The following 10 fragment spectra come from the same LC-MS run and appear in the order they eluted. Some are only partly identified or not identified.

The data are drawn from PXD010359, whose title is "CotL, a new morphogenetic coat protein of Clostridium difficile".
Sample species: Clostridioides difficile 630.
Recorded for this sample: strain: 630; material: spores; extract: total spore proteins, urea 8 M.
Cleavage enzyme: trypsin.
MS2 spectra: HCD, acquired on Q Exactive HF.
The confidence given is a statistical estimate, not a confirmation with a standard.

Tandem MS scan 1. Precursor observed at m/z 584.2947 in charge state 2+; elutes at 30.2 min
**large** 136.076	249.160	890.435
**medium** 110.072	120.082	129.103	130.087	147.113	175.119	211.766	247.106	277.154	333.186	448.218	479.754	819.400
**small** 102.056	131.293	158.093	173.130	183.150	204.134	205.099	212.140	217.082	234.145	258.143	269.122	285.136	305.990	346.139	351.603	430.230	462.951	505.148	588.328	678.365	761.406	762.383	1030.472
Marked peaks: 175.119 is y1, 333.186 is y3, 448.218 is y4, 762.383 is y7, 819.400 is y8, 890.435 is y9, 277.154 is b2, 158.093 is y1-NH3, 249.160 is a2, 136.076 is imm Y
ID: YIAGSNLDGTR as its M+1 isotope (very strong, 99%)
Chemical formula: C49H79N15O18
Calculated monoisotopic mass: 1165.5728 Da
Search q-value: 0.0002
Source protein: Phosphatase (CD630_36050, Q181K6)
Protein's organism: Clostridioides difficile

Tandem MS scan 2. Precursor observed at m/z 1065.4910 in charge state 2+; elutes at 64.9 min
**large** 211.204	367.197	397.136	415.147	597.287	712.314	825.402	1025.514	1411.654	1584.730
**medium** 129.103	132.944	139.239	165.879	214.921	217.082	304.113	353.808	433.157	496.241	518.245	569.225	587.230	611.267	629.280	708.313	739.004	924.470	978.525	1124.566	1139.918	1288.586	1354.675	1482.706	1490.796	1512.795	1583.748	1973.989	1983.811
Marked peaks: 367.197 is y3, 496.241 is y4, 597.287 is y5, 712.314 is y6, 825.402 is y7, 924.470 is y8, 1025.514 is y9, 1124.566 is y10, 1411.654 is y13, 1482.706 is y14, 1583.748 is y15, 217.082 is b2, 433.157 is b4, 129.103 is y1-H2O, 415.147 is b4-H2O, 629.280 is b6-H2O, 304.113 is a3
ID: ESDTLTAGN(+0.98)DVTVIDTEYGK as its M+1 isotope (strong, 90%)
Chemical formula: C89H141N21O39
Calculated monoisotopic mass: 2127.9696 Da
Source protein: Carbon-nitrogen hydrolase (CD630_04870, Q188T2)
Protein's organism: Clostridioides difficile

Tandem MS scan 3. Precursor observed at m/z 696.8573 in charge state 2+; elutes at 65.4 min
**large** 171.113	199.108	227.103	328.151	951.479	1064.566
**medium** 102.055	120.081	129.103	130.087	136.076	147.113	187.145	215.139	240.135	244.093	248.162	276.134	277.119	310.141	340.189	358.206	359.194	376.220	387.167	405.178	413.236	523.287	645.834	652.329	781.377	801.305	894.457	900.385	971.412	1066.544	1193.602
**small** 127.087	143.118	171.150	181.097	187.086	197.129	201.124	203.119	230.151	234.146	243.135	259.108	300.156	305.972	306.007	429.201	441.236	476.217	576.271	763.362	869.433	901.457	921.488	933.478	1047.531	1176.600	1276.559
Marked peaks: 147.113 is y1, 248.162 is y2, 376.220 is y3, 523.287 is y4, 652.329 is y5, 781.377 is y6, 894.457 is y7, 951.479 is y8, 1064.566 is y9, 1193.602 is y10, 645.834 is y11²⁺, 199.108 is b2, 328.151 is b3, 441.236 is b4, 869.433 is b8, 129.103 is y1-H2O, 130.087 is y1-NH3, 230.151 is y2-H2O, 358.206 is y3-H2O, 359.194 is y3-NH3, 763.362 is y6-H2O, 933.478 is y8-H2O, 1047.531 is y9-NH3, 181.097 is b2-H2O, 310.141 is b3-H2O, 171.113 is a2, 300.156 is a3, 215.139 is internal EL-CO, 227.103 is internal PE, 243.135 is internal EL, 259.108 is internal EF-H2O, 276.134 is internal FQ, 277.119 is internal EF, 340.189 is internal PEL, 387.167 is internal EFQ-H2O, 405.178 is internal EFQ, 429.201 is internal GLEE, 102.055 is imm E, 120.081 is imm F
ID: TPELGLEEFQTK as its M+1 isotope (very strong, 99%)
Chemical formula: C62H98N14O22
Calculated monoisotopic mass: 1390.6980 Da
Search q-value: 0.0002
Source protein: Peptidase, M20D family (CD630_13980, Q18BR9)
Protein's organism: Clostridioides difficile

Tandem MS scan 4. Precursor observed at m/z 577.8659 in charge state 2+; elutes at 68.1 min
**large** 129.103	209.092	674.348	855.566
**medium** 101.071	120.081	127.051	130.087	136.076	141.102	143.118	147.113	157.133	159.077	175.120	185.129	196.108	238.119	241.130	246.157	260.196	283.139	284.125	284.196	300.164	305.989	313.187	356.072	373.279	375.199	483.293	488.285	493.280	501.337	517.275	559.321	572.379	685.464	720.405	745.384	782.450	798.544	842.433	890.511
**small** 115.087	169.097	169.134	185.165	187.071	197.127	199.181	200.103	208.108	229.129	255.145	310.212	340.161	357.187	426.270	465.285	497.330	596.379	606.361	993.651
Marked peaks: 147.113 is y1, 260.196 is y2, 373.279 is y3, 501.337 is y4, 572.379 is y5, 685.464 is y6, 798.544 is y7, 855.566 is y8, 300.164 is b2, 357.187 is b3, 782.450 is b7, 129.103 is y1-H2O, 130.087 is y1-NH3, 283.139 is b2-NH3, 340.161 is b3-NH3, 284.196 is internal GLI, 313.187 is internal IAQ, 426.270 is internal LIAQ, 101.071 is imm Q
ID: (+57.02)-NKGLIAQILK (weak, 45%); or NK(+57.02)GLIAQILK (very weak, 25%)
The doubt is over which residue is modified.

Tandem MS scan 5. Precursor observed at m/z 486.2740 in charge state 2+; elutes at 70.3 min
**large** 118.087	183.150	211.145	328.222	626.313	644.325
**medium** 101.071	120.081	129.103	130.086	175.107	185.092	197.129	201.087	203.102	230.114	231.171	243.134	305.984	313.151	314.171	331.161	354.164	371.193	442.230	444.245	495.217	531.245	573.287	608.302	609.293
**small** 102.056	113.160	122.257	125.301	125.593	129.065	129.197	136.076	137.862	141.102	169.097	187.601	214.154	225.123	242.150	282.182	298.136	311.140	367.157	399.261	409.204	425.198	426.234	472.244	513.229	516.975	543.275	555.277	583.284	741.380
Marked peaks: 118.087 is y1, 231.171 is y2, 328.222 is y3, 399.261 is y4, 203.102 is b2, 331.161 is b3, 444.245 is b4, 573.287 is b5, 644.325 is b6, 741.380 is b7, 185.092 is b2-H2O, 313.151 is b3-H2O, 426.234 is b4-H2O, 555.277 is b5-H2O, 626.313 is b6-H2O, 175.107 is a2, 141.102 is internal AP-CO, 169.097 is internal AP, 183.150 is internal PL-CO, 201.087 is internal EA, 211.145 is internal PL, 214.154 is internal QI-CO, 225.123 is internal IE-H2O, 230.114 is internal TQ, 242.150 is internal QI, 243.134 is internal IE, 282.182 is internal APL, 314.171 is internal IEA, 371.193 is internal QIE, 442.230 is internal QIEA, 472.244 is internal TQIE, 101.071 is imm Q, 102.056 is imm E
ID: TTQIEAPLV (very strong, 99%)
Chemical formula: C43H74N10O15
Calculated monoisotopic mass: 970.5335 Da
Error: -0.1 ppm
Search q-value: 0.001
Source protein: YmaF family (CD630_36200, Q181M3)
Protein's organism: Clostridioides difficile

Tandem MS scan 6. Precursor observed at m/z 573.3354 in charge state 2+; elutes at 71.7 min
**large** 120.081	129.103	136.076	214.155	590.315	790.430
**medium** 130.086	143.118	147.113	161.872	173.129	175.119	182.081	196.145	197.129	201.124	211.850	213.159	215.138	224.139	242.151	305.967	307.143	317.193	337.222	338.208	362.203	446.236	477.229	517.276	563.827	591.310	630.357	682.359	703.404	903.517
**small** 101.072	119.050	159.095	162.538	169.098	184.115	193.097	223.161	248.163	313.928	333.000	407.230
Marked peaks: 147.113 is y1, 248.163 is y2, 362.203 is y3, 477.229 is y4, 590.315 is y5, 703.404 is y6, 790.430 is y7, 903.517 is y8, 242.151 is b2, 129.103 is y1-H2O, 130.086 is y1-NH3, 224.139 is b2-H2O, 337.222 is b3-H2O, 338.208 is b3-NH3, 101.072 is a1, 214.155 is a2, 563.827 is precursor-H2O²⁺
ID: QLLSLLDNTK as its M+1 isotope (very strong, 99%)
Chemical formula: C50H89N13O17
Calculated monoisotopic mass: 1143.6499 Da
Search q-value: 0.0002
Source protein: DEAD-like helicase (CD630_21800, Q185W7)
Protein's organism: Clostridioides difficile

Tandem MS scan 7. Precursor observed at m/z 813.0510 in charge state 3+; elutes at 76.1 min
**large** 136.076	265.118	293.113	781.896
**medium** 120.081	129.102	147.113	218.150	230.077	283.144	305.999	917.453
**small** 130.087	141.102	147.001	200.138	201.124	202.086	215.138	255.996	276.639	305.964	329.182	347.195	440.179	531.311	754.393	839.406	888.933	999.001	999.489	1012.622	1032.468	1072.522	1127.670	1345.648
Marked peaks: 147.113 is y1, 218.150 is y2, 347.195 is y3, 531.311 is y5, 781.896 is y14²⁺, 839.406 is y15²⁺, 888.933 is y16²⁺, 917.453 is y17²⁺, 1072.522 is y19²⁺, 293.113 is b2, 440.179 is b3, 129.102 is y1-H2O, 130.087 is y1-NH3, 200.138 is y2-H2O, 201.124 is y2-NH3, 329.182 is y3-H2O, 265.118 is a2, 120.081 is imm F, 136.076 is imm Y
ID: YEFYGVDPNTGRIDYDALEAK as its M+1 isotope (very strong, 99%)
Chemical formula: C110H158N26O37
Calculated monoisotopic mass: 2435.1281 Da
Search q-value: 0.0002
Source protein: 2-methylserine hydroxymethyltransferase (glyA1, Q183S3)
Protein's organism: Clostridioides difficile

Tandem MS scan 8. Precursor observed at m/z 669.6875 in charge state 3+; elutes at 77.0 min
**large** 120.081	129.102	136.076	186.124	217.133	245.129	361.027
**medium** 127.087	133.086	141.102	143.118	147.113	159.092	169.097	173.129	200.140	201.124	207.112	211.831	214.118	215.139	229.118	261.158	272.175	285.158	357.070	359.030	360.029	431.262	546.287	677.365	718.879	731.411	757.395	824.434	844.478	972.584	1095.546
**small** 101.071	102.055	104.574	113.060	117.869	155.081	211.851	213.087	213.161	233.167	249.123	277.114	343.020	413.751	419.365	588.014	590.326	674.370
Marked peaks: 147.113 is y1, 261.158 is y2, 431.262 is y4, 546.287 is y5, 674.370 is y6, 731.411 is y7, 844.478 is y8, 718.879 is y13²⁺, 214.118 is b2, 129.102 is y1-H2O, 186.124 is a2, 102.055 is imm E, 120.081 is imm F, 136.076 is imm Y
ID: NVPFISYNEVLGKN(+0.98)GINK (strong, 95%)
Chemical formula: C91H143N23O28
Calculated monoisotopic mass: 2006.0473 Da
Error: -3.3 ppm
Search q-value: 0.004
Source protein: Transcription antiterminator, PTS operon regulator (CD630_23280, Q185K2)
Protein's organism: Clostridioides difficile

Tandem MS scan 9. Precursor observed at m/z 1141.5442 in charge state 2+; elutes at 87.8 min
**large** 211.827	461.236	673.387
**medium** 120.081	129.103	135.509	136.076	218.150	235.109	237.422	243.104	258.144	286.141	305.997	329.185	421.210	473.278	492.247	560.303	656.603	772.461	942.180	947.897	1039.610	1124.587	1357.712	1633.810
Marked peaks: 218.150 is y2, 461.236 is y4, 560.303 is y5, 673.387 is y6, 772.461 is y7, 1039.610 is y10, 1357.712 is y13, 286.141 is b3, 129.103 is y1-H2O, 329.185 is y3-H2O, 258.144 is a3, 235.109 is internal YA, 136.076 is imm Y
ID: N(+0.98)GIYAESGMGC(+57.02)TGPIVLVNEAK as its M+1 isotope (strong, 90%)
Chemical formula: C97H157N25O34S2
Calculated monoisotopic mass: 2280.0766 Da
Source protein: Glycine reductase complex component C subunit alpha (Protein PC alpha) (grdD, Q185M1)
Protein's organism: Clostridioides difficile

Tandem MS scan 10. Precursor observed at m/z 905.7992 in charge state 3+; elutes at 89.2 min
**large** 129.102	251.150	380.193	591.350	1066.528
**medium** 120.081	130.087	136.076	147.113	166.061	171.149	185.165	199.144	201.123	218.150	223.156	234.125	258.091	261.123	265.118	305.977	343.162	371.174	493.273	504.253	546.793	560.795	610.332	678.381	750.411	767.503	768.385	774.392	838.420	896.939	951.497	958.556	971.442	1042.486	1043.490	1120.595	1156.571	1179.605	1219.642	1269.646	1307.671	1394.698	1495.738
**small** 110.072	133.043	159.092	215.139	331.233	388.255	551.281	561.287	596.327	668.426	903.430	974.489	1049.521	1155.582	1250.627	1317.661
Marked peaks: 147.113 is y1, 218.150 is y2, 331.233 is y3, 591.350 is y5, 678.381 is y6, 838.420 is y7, 951.497 is y8, 1066.528 is y9, 1179.605 is y10, 1250.627 is y11, 1307.671 is y12, 1394.698 is y13, 1495.738 is y14, 251.150 is b2, 380.193 is b3, 493.273 is b4, 750.411 is b6, 504.253 is b8²⁺, 1120.595 is b9, 560.795 is b9²⁺, 1219.642 is b10, 610.332 is b10²⁺, 768.385 is b14²⁺, 129.102 is y1-H2O, 130.087 is y1-NH3, 201.123 is y2-NH3, 974.489 is y18-NH3²⁺, 223.156 is a2, 258.091 is internal PC(+57.02), 261.123 is internal PY, 371.174 is internal PC(+57.02)L, 110.072 is imm H, 133.043 is imm C(cam), 136.076 is imm Y
ID: LHEIKEPC(+57.02)LVTSGAIDLC(+57.02)SPYIAK as its M+1 isotope (very strong, 99%)
Chemical formula: C120H196N30O37S2
Calculated monoisotopic mass: 2713.3819 Da
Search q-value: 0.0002
Source protein: Proline iminopeptidase (pip, Q184M8)
Protein's organism: Clostridioides difficile